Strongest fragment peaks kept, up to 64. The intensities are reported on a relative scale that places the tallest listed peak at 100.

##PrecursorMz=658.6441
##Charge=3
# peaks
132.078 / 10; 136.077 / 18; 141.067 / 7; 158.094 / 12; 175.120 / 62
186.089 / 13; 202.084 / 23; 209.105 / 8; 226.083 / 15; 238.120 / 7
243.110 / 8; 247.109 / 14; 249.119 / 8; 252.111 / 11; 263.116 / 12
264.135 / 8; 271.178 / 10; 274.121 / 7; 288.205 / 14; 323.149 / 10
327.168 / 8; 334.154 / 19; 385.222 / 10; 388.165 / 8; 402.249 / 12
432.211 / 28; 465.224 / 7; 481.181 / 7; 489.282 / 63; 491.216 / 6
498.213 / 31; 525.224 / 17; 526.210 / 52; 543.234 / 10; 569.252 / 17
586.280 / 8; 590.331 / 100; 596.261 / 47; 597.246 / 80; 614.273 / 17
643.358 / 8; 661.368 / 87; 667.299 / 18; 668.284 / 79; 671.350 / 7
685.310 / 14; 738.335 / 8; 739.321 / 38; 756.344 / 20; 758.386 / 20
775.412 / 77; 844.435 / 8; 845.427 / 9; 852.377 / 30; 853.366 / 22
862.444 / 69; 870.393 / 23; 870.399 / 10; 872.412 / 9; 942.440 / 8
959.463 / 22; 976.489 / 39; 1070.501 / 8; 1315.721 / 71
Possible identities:
#1 QYNHAAANQNSNATSNIR (99%)
PTMs: none | Theoretical neutral mass: 1972.9100 Da | Precursor error: +0.3 ppm | Intensity explained: 82% | Bonds covered: 14 of 17 | Organism: Homo sapiens
Peaks accounted for: 136.08 = immonium Y; 158.09 = y1-NH3; 175.12 = y1; 186.09 = int AN; 202.08 = int NS; 209.11 = int HA; 243.11 = int NQ; 252.11 = int NH; 263.12 = b4-H2O^2; 264.14 = a2; 271.18 = y2-NH3; 274.12 = b2-H2O; 288.21 = y2; 323.15 = int NHA; 334.15 = b6-H2O^2; 385.22 = y3-NH3; 388.17 = b3-H2O; 402.25 = y3; 489.28 = y4; 491.22 = b9-NH3^2; 525.22 = b4-H2O; 526.21 = b4-NH3; 543.23 = b4; 586.28 = a5; 590.33 = y5; 596.26 = b5-H2O; 597.25 = b5-NH3; 614.27 = b5; 643.36 = y6-H2O; 661.37 = y6; 667.30 = b6-H2O; 668.28 = b6-NH3; 685.31 = b6; 738.34 = b7-H2O; 739.32 = b7-NH3; 756.34 = b7; 758.39 = y7-NH3; 775.41 = y7; 844.44 = y8-H2O; 852.38 = b8-H2O; 853.37 = b8-NH3; 862.44 = y8; 870.39 = b8; 959.46 = y9-NH3; 976.49 = y9

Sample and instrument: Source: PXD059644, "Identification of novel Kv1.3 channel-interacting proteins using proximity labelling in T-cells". Sampled organism(s): Homo sapiens. Conditions of this sample: strain: Jurkat clone E6-1; material: cells; medium: RPMI-1640 with 10% FBS. Proteins were subjected to digestion with trypsin. Instrument = Q Exactive. Fragments with a clear isotope pattern were recalculated as singly charged ions.